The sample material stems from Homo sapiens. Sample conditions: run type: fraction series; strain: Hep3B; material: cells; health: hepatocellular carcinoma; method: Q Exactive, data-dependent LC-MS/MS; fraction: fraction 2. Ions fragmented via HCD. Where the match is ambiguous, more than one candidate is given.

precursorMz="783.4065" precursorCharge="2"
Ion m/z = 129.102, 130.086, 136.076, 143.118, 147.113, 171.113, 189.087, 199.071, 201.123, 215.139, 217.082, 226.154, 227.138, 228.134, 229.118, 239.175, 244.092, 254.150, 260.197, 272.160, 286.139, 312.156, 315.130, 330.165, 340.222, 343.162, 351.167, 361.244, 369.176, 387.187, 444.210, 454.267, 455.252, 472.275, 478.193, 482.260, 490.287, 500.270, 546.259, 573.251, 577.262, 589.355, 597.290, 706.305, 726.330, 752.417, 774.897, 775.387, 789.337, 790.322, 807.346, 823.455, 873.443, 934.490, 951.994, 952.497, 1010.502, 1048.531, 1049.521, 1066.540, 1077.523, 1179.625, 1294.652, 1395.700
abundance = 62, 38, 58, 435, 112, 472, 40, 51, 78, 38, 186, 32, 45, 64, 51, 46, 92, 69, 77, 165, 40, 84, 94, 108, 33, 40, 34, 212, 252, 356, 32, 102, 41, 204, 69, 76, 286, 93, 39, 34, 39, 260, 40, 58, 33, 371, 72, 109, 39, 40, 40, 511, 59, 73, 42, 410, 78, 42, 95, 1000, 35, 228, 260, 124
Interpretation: GLTDINEAYVETLK
Conf.: confident, 99%
Competing matches: none
Modifications: none; Calculated mass: 1564.7985 Da; Precursor mass error: -0.0 ppm; Matched intensity: 88%; Residues the ladder does not order: G1-L2
Fragment assignments: 147.11: y1 +K, 260.20: y2 +L, 361.24: y3 +T, 490.29: y4 +E, 589.36: y5 +V, 752.42: y6 +Y, 823.46: y7 +A, 952.50: y8 +E, 1066.54: y9 +N, 1179.63: y10 +I, 1294.65: y11 +D, 1395.70: y12 +T, 171.11: b2 +GL, 272.16: b3 +T, 387.19: b4 +D, 500.27: b5 +I, 129.10: y1-H2O, 130.09: y1-NH3, 472.28: y4-H2O, 934.49: y8-H2O, 1048.53: y9-H2O, 1049.52: y9-NH3, 254.15: b3-H2O, 369.18: b4-H2O, 482.26: b5-H2O, 597.29: b6-NH3, 726.33: b7-NH3, 143.12: a2, 774.90: precursor-NH3²⁺, 189.09: int TD-CO, 199.07: int TD-H2O, 201.12: int DI-CO, 215.14: int LT, 217.08: int TD, 228.13: int IN, 229.12: int DI, 244.09: int NE, 312.16: int LTD-H2O, 315.13: int NEA, 330.17: int LTD, 343.16: int DIN, 444.21: int TDIN, 478.19: int NEAY, 136.08: imm(Y)